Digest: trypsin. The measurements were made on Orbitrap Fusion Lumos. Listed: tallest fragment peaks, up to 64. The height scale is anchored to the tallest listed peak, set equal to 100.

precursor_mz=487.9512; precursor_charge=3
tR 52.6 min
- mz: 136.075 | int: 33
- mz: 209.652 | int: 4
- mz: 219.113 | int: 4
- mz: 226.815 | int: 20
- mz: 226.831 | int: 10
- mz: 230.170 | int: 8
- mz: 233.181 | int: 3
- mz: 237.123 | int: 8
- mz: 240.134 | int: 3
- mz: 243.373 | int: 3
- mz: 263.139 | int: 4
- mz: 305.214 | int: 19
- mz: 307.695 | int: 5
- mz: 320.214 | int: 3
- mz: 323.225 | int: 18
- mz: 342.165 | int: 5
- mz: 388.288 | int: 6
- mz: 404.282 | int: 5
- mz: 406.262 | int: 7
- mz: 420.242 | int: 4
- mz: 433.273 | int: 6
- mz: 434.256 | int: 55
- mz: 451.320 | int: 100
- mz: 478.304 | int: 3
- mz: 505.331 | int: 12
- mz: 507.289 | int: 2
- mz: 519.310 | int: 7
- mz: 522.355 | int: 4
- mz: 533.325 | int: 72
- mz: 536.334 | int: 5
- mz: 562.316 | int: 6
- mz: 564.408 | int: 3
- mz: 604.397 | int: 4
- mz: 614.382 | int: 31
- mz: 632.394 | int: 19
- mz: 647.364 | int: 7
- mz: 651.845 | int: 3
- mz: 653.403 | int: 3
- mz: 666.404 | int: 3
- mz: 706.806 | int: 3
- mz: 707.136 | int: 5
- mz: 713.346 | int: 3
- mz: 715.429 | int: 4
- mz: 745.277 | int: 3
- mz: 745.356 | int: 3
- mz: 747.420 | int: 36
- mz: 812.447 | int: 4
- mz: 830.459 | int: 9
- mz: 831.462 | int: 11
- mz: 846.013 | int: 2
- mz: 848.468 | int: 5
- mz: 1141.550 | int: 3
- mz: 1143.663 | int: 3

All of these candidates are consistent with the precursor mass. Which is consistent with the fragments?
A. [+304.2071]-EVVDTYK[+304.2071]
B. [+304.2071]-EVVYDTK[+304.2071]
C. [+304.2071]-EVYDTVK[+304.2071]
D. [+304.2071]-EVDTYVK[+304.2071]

Choose A, [+304.2071]-EVVDTYK[+304.2071].

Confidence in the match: high
Fragment annotation: 451.32 (y1) | 533.33 (b2) | 434.26 (b1) | 747.42 (b4) | 136.08 (Y immonium) | 614.38 (y2) | 305.21 (intact tag) | 632.39 (b3) | 505.33 (a2) | 830.46 (y4) | 406.26 (a1) | 848.47 (b5) | 307.70 (y2++) | 715.43 (y3) | 604.40 (a3) | 812.45 (y4-H2O)